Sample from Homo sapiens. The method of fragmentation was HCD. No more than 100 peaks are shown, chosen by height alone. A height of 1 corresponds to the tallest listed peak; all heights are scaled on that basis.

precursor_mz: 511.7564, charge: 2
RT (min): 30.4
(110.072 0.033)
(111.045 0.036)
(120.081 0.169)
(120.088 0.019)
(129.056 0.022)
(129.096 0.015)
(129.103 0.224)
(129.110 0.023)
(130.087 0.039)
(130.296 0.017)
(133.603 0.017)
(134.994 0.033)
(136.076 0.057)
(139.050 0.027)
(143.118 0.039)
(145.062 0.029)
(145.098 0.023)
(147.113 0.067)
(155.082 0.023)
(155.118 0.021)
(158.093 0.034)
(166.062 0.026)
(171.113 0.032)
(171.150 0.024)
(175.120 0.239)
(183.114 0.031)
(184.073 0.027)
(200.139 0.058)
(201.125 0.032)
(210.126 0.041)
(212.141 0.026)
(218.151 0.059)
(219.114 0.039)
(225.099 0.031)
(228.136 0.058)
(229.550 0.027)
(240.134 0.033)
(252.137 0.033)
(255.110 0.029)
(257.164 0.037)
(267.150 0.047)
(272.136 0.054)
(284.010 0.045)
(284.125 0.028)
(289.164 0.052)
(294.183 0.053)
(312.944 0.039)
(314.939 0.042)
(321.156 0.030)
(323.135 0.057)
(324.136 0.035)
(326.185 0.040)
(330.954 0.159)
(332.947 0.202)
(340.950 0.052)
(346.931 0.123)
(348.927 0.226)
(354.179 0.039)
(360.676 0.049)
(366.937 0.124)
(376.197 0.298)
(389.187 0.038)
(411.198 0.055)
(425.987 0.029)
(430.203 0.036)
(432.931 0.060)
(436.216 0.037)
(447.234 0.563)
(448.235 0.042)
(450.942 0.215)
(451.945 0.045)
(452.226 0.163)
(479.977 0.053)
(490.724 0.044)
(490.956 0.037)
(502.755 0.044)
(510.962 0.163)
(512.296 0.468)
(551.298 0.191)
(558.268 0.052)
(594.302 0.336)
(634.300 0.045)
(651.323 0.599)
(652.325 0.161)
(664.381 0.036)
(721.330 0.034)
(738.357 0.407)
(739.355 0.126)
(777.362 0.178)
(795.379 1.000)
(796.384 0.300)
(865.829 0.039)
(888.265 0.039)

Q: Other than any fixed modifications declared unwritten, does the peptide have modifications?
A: No, none to report.

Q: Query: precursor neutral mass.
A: Evaluating 2 × (m/z − 1.00728) gives 1021.498 Da.

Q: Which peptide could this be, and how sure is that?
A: GGLGSGFASNR, 99%

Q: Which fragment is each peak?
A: [(120.081, "F immonium"), (143.118, "internal GL-CO"), (145.062, "internal GS"), (158.093, "y1-NH3"), (171.113, "internal GL"), (175.120, "y1"), (200.139, "a3"), (210.126, "b3-H2O"), (219.114, "internal FA"), (228.136, "b3"), (267.150, "b4-H2O"), (272.136, "y2-NH3"), (289.164, "y2"), (354.179, "b5-H2O"), (360.676, "y7-H2O^2"), (376.197, "y3"), (389.187, "y8-H2O^2"), (411.198, "b6-H2O"), (430.203, "y4-NH3"), (447.234, "y4"), (448.235, "y4 13C"), (502.755, "parent-H2O^2"), (558.268, "b7-H2O"), (594.302, "y5"), (634.300, "y6-NH3"), (651.323, "y6"), (652.325, "y6 13C"), (721.330, "y7-NH3"), (738.357, "y7"), (739.355, "y7 13C"), (777.362, "y8-H2O"), (795.379, "y8"), (796.384, "y8 13C")]